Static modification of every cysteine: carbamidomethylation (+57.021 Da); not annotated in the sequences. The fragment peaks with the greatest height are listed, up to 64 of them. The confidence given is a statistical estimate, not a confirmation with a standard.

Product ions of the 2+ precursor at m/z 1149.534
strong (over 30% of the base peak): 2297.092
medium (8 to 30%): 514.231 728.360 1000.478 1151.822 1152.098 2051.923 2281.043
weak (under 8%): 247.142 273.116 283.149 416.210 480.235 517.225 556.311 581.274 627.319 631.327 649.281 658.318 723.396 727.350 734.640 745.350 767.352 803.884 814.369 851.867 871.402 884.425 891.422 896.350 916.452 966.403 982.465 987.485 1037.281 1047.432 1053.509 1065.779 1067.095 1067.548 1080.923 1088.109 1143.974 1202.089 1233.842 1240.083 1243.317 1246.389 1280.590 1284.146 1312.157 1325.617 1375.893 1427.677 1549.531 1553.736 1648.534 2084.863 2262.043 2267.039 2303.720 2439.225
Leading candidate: VFYFTSSSVNSSTYTIYM(ox)GK (90%)
PTMs: oxidation on M18
Formula: C105H152N22O34S
Calculated monoisotopic mass: 2297.0562 Da
Intensity explained: 27%
Backbone bonds with an ion: 9 of 19
Order not fixed by the main ion series: V1-F2, Y3-F4, S7-V9, N10-T13, Y17-K20
Marked peaks: b2 at 247.14, y4 at 514.23, y5 at 627.32, b5 at 658.32, b6-H2O at 727.35, y6 at 728.36, b6 at 745.35, b7-H2O at 814.37, y16(2+) at 871.40, y7 at 891.42, b9-H2O at 1000.48, y11 at 1280.59, y14 at 1553.74, y18 at 2051.92

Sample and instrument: Species of origin: Mus musculus. The study examines the role of Lima1 in mouse embryos and pluripotent stem cells, including its control by the naive pluripotency circuit and its function in membrane blebbing and mitochondrial energetics. This proteomics dataset identifies potential Lima1 interactors by proximity-dependent biotinylation followed by enrichment of biotinylated peptides. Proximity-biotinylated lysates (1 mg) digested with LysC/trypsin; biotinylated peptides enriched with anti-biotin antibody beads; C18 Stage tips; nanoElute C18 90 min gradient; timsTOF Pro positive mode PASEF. Sample conditions: treatment: proximity-dependent biotinylation of Lima1 interactors; extract: anti-biotin antibody enrichment of biotinylated peptides. The protease used was trypsin. Note that the instrument was timsTOF Pro. Charge deconvolution was applied to those fragments whose charge was readable.